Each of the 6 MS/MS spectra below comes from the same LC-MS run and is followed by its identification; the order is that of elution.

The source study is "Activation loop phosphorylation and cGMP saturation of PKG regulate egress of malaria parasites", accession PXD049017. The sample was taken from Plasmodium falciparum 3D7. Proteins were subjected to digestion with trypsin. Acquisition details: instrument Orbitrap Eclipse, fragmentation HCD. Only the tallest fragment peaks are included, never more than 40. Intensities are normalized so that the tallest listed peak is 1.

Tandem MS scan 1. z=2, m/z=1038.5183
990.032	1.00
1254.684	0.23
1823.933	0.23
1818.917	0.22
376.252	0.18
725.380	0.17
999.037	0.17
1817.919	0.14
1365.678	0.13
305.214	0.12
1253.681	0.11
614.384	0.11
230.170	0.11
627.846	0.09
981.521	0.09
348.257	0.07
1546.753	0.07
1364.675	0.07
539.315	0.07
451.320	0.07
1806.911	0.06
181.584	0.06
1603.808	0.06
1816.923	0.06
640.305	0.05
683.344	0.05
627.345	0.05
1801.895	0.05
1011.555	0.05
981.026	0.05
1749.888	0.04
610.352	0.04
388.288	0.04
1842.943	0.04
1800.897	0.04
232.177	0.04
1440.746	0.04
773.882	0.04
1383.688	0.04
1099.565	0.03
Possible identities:
* [TMTpro]-AYADIES[Phospho]RGDYK[TMTpro] - 99%
Peak labels: b1 at 376.252; b4 at 725.380; tag ion at 305.214; y8-H3PO4 at 1253.681; y2 at 614.384; a1 at 348.257; b10-H3PO4 at 1364.675; b2 at 539.315; y1 at 451.320; y8-H3PO4++ at 627.345; y6-H3PO4 at 1011.555; b3 at 610.352

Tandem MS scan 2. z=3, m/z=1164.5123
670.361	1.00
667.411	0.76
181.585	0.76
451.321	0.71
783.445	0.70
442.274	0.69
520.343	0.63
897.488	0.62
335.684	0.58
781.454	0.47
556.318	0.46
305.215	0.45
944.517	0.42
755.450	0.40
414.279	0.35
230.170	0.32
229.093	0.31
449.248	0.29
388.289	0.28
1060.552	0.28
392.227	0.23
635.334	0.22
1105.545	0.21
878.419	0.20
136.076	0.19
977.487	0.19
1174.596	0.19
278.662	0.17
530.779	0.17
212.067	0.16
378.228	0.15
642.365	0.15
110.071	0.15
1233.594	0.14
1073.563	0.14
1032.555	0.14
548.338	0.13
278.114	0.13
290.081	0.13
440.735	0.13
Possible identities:
* [TMTpro]-HNNINYNNNDDNVNNSC[Carbamidomethyl]EYNFS[Phospho]K[TMTpro] - 99%
Peak labels: b3 at 670.361; y3-H3PO4 at 667.411; y1 at 451.321; b4 at 783.445; b1 at 442.274; y2-H3PO4 at 520.343; b5 at 897.488; b3++ at 335.684; y4-H3PO4 at 781.454; b2 at 556.318; tag ion at 305.215; y5-H3PO4 at 944.517; a4 at 755.450; a1 at 414.279; NN internal at 229.093; b5++ at 449.248; b6 at 1060.552; b4++ at 392.227; Imm-Y at 136.076; b7 at 1174.596; b2++ at 278.662; b6++ at 530.779; a3 at 642.365; Imm-H at 110.071; y7-H3PO4 at 1233.594; y6-H3PO4 at 1073.563; a6 at 1032.555; NY internal at 278.114; C[Carbamidomethyl]E internal at 290.081; b5-NH3++ at 440.735

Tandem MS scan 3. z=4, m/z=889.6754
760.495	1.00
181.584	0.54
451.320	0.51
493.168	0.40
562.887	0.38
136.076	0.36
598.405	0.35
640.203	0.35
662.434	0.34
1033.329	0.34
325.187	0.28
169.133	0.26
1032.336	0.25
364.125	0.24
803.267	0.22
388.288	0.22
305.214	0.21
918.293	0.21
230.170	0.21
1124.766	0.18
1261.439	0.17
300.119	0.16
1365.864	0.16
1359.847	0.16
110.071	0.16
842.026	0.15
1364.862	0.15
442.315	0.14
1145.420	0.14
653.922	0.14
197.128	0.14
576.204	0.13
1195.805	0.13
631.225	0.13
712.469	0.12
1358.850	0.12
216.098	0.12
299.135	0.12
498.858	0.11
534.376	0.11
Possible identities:
* [Acetyl]-S[Phospho]DHEM[Oxidation]YDNIDAGASQTYPVQAGAIK[TMTpro]K[TMTpro] - 99%
Peak labels: y9++ at 760.495; y1 at 451.320; b4-H3PO4 at 493.168; y5++ at 562.887; Imm-Y at 136.076; y6++ at 598.405; b5-H3PO4 at 640.203; y7++ at 662.434; PVQ internal at 325.187; PV-CO internal at 169.133; b8-H3PO4 at 1032.336; b3-H3PO4 at 364.125; b6-H3PO4 at 803.267; tag ion at 305.214; b7-H3PO4 at 918.293; y5 at 1124.766; Imm-H at 110.071; y10++ at 842.026; y2++ at 442.315; b9-H3PO4 at 1145.420; y7-NH3++ at 653.922; PV internal at 197.128; y6 at 1195.805; SQ internal at 216.098; y3++ at 498.858; y4++ at 534.376

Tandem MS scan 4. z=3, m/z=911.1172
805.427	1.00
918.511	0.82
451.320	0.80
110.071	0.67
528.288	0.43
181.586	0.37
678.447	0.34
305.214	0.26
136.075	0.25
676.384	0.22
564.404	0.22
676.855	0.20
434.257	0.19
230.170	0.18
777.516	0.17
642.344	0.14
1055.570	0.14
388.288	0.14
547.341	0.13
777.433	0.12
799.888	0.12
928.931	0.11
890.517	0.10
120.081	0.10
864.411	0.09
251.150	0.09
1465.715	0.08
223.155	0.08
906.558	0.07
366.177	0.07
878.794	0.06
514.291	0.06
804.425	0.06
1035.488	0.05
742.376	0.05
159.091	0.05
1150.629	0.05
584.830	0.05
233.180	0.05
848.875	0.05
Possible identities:
* [TMTpro]-ELEEIHIDS[Phospho]MDEEVNIK[TMTpro] - 99%
Peak labels: b4 at 805.427; b5 at 918.511; y1 at 451.320; Imm-H at 110.071; b6++ at 528.288; y3 at 678.447; tag ion at 305.214; b3 at 676.384; y2 at 564.404; b9-H3PO4++ at 676.855; b1 at 434.257; y4 at 777.516; b8++ at 642.344; b6 at 1055.570; b2 at 547.341; a4 at 777.433; b11-H3PO4++ at 799.888; b13-H3PO4++ at 928.931; a5 at 890.517; b12-H3PO4++ at 864.411; IH internal at 251.150; y10-H3PO4 at 1465.715; IH-CO internal at 223.155; y5 at 906.558; HID internal at 366.177; b15-H3PO4++ at 1035.488; b10-H3PO4++ at 742.376; y7 at 1150.629; b7++ at 584.830; b11++ at 848.875

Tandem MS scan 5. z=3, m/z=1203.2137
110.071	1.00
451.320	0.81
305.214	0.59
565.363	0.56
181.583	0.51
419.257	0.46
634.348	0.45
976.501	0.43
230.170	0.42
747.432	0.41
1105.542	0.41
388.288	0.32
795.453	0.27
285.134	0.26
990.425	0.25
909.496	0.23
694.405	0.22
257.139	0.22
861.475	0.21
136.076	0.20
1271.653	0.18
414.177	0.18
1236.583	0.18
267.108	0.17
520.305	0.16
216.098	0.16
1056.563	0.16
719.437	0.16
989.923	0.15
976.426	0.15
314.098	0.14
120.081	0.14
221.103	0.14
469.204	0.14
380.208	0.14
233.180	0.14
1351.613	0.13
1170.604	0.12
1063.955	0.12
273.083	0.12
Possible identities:
* [TMTpro]-NTNLNDEMDS[Phospho]EYEHFLTNFNTENK[TMTpro] - 95%
* [TMTpro]-NTNLNDEMDSEY[Phospho]EHFLTNFNTENK[TMTpro] - 5%
Peak labels, assuming the first: Imm-H at 110.071; y1 at 451.320; tag ion at 305.214; y2 at 565.363; b1 at 419.257; b3 at 634.348; b6 at 976.501; b4 at 747.432; b7 at 1105.542; y4 at 795.453; HF internal at 285.134; b14-H3PO4++ iso1 at 990.425; y5 at 909.496; y3 at 694.405; HF-CO internal at 257.139; b5 at 861.475; Imm-Y at 136.076; y8 at 1271.653; EHF internal at 414.177; b8 at 1236.583; EH internal at 267.108; b2 at 520.305; TN internal at 216.098; y6 at 1056.563; a4 at 719.437; b14-H3PO4++ at 989.923; Imm-F at 120.081; b9 at 1351.613; y7 at 1170.604

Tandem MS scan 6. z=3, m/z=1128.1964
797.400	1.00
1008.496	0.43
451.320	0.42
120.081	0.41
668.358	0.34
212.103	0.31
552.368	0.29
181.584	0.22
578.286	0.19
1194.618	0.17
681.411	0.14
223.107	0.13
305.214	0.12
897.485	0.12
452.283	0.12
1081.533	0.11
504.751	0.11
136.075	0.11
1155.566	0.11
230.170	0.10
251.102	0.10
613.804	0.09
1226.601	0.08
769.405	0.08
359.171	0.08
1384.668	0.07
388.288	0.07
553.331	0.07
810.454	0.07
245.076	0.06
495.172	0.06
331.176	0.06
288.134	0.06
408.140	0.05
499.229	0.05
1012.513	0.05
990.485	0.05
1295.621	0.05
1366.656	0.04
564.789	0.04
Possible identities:
* [TMTpro]-FTDEPNFASAISYEDVLS[Phospho]DSEETK[TMTpro] - 98%
Peak labels: b4 at 797.400; b6 at 1008.496; y1 at 451.320; Imm-F at 120.081; b3 at 668.358; PN internal at 212.103; y2 at 552.368; y8-H3PO4 at 1194.618; y3 at 681.411; SY-CO internal at 223.107; tag ion at 305.214; y5 at 897.485; b1 at 452.283; y7-H3PO4 at 1081.533; Imm-Y at 136.075; b7 at 1155.566; SY internal at 251.102; b8 at 1226.601; a4 at 769.405; PNF internal at 359.171; b10 at 1384.668; b2 at 553.331; y4 at 810.454; DE internal at 245.076; SYED internal at 495.172; YED internal at 408.140; y6 at 1012.513; b6-H2O at 990.485; b9-H2O at 1295.621; b10-H2O at 1366.656